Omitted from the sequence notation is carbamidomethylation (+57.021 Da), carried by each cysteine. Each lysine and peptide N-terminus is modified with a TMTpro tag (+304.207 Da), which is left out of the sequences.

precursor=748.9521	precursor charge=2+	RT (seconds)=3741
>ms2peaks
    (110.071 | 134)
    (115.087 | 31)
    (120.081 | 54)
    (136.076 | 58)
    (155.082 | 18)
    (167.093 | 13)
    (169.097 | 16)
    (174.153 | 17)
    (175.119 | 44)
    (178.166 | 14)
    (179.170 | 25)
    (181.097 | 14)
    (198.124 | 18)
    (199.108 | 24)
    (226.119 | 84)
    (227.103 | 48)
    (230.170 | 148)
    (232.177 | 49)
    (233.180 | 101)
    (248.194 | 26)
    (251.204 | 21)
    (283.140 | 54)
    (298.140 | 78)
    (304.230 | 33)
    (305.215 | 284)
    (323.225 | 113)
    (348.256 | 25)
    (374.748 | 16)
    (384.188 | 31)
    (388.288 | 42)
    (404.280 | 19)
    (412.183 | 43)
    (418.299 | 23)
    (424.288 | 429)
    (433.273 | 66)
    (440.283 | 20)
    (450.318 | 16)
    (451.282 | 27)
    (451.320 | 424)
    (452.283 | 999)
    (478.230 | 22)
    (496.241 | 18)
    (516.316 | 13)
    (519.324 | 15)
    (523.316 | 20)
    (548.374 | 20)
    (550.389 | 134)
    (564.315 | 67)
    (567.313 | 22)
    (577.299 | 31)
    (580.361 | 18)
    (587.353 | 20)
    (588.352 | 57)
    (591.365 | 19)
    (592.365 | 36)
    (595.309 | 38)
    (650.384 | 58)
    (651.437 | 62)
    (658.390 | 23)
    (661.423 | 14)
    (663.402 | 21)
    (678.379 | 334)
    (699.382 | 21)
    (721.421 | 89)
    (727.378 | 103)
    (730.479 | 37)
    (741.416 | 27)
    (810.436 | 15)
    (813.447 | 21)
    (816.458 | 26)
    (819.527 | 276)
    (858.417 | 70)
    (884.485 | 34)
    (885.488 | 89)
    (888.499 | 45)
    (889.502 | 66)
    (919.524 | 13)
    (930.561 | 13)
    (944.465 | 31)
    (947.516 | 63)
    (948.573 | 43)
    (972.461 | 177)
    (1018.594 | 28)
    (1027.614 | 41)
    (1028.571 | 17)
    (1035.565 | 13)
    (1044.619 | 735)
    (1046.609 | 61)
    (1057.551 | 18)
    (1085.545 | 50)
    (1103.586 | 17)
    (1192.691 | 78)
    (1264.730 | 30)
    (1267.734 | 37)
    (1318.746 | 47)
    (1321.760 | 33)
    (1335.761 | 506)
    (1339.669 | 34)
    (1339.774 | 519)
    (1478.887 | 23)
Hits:
1) FPEAPTVK	0.99
PTMs: only the fixed ones | Molecular formula: C58[13C]14H115N11[15N]4O18 | Theoretical neutral mass: 1495.8896 Da | Error: +0.1 ppm | Matched intensity: 42% | Backbone bonds with an ion: 7 of 7 | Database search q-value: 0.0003 | Organism: Rattus norvegicus | Order taken from the database: none
Peak annotations: {"y1": 451.320, "y2": 550.389, "y3": 651.437, "y4(2+)": 374.748, "y5": 819.527, "y6": 948.573, "y7(2+)": 523.316, "b1": 452.283, "b3": 678.379, "b6": 947.516, "y4-H2O": 730.479, "y6-H2O": 930.561, "y7-H2O": 1027.614, "b7-H2O": 1028.571, "a1": 424.288, "a3": 650.384, "a6": 919.524, "internal PEA": 298.140, "internal PEAPT": 496.241, "internal PEAPTV": 595.309, "imm. F": 120.081, "tag ion": 305.215}

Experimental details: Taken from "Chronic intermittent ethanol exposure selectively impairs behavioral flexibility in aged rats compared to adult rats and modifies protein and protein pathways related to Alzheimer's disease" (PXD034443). Taxon: Rattus norvegicus. Proteins were subjected to digestion with trypsin. The instrument used was Q Exactive HF.